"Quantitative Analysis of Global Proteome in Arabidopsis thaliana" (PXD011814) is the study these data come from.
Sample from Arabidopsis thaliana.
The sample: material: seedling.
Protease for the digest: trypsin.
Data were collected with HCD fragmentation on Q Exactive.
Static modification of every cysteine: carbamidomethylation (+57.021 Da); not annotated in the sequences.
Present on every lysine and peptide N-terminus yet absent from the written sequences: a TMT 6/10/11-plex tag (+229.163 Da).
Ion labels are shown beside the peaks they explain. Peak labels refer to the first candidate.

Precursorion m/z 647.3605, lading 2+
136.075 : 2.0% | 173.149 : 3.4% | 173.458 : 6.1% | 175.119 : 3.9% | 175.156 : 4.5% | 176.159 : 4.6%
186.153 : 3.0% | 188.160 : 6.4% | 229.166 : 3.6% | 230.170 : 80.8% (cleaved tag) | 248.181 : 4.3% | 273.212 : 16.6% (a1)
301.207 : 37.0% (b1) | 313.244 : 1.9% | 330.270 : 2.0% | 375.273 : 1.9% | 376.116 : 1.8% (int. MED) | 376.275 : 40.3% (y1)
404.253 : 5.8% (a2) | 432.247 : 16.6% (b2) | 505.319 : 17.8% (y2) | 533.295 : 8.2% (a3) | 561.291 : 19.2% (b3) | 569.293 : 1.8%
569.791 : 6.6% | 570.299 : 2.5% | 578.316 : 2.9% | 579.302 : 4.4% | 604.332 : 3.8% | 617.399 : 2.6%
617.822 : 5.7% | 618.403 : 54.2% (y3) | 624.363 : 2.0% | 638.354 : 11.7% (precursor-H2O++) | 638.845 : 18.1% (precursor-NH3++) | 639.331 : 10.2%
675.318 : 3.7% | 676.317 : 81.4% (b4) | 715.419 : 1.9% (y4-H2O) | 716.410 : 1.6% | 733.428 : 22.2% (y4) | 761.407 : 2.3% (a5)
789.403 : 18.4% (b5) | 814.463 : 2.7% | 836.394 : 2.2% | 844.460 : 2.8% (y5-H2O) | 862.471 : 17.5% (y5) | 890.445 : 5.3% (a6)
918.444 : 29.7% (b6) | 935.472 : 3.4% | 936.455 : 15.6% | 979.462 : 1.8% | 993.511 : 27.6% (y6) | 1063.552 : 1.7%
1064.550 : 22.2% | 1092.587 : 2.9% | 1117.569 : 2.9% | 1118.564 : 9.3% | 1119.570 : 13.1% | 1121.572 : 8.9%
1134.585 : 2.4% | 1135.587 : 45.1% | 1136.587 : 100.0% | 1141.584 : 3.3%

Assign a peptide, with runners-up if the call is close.
1. AMEDLEK: 0.99